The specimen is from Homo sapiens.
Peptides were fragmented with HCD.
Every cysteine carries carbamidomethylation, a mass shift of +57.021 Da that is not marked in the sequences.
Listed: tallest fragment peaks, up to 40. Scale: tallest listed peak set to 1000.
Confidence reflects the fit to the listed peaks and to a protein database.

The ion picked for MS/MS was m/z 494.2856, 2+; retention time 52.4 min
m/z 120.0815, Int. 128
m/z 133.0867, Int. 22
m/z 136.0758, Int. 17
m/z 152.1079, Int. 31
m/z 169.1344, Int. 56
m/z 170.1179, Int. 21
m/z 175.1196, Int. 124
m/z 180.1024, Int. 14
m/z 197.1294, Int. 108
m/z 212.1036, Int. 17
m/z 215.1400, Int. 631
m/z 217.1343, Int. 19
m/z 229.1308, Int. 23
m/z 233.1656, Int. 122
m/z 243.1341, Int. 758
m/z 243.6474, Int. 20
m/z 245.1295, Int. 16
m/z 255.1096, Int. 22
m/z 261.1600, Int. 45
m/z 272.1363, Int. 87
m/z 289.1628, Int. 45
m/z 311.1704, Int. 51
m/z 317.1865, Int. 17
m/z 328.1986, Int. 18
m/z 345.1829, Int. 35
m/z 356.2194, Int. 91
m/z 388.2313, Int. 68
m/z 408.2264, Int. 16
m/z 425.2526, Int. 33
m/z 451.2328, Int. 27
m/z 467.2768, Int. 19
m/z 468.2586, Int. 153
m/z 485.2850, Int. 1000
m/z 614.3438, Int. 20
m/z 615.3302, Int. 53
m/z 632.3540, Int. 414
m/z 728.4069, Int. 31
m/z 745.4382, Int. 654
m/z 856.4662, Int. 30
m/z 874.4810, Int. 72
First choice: LELFPVNR
Match probability: 0.99
Lower-ranked matches: n/a
Formula: C46H74N12O12 | Precursor mass error: +1.8 ppm | Intensity explained: 93% | Bonds covered: 7 of 7 | Measured neutral mass: 986.557 Da | Residues the ladder does not order: none
Ion assignments: 120.0815 is imm(F); 169.1344 is int PV-CO; 175.1196 is y1; 197.1294 is int PV; 215.1400 is a2; 217.1343 is int FP-CO; 233.1656 is int LF-CO; 243.1341 is b2; 245.1295 is int FP; 261.1600 is int LF; 272.1363 is y2-NH3; 289.1628 is y2; 311.1704 is int PVN; 356.2194 is b3; 388.2313 is y3; 467.2768 is y4-H2O; 468.2586 is y4-NH3; 485.2850 is y4; 615.3302 is y5-NH3; 632.3540 is y5; 728.4069 is y6-NH3; 745.4382 is y6; 856.4662 is y7-H2O; 874.4810 is y7